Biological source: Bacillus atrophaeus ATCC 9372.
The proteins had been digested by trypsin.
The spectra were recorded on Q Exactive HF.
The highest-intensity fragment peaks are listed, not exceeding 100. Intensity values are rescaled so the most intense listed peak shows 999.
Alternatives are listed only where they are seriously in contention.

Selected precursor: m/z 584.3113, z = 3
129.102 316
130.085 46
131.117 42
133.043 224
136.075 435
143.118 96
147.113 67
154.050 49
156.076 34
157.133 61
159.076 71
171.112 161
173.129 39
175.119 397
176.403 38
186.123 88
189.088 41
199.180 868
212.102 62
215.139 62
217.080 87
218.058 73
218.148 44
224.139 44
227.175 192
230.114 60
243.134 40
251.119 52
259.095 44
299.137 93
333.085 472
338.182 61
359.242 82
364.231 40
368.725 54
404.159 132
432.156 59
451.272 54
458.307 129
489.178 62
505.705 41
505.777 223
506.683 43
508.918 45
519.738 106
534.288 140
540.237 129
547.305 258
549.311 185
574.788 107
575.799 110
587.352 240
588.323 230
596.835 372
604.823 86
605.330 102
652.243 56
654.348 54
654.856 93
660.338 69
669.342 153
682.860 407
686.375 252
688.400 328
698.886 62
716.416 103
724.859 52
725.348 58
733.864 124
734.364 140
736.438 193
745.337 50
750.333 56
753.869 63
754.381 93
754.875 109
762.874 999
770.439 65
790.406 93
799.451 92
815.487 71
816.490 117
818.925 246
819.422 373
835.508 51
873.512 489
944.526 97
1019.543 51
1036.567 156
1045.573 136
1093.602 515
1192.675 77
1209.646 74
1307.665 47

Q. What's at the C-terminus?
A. Arginine, symbol R.

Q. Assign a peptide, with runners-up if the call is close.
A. LLC[Carbamidomethyl]GDVGYGKTEVAIR
Chance of being right: 99%

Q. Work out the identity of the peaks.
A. 175.12 (y1), 359.24 (y3), 458.31 (y4), 587.35 (y5), 688.40 (y6), 816.49 (y7), 873.51 (y8), 1036.57 (y9), 1093.60 (y10), 547.31 (y10^2), 1192.68 (y11), 596.84 (y11^2), 654.35 (y12^2), 682.86 (y13^2), 762.87 (y14^2), 508.92 (y14^3), 819.42 (y15^2), 227.18 (b2), 1019.54 (y9-NH3), 588.32 (y11-NH3^2), 753.87 (y14-H2O^2), 199.18 (a2), 143.12 (internal VA-CO), 171.11 (internal VA), 186.12 (internal GK), 218.06 (internal C[Carbamidomethyl]G), 333.09 (internal C[Carbamidomethyl]GD), 432.16 (internal C[Carbamidomethyl]GDV), 133.04 (immonium C(cam)), 136.08 (immonium Y)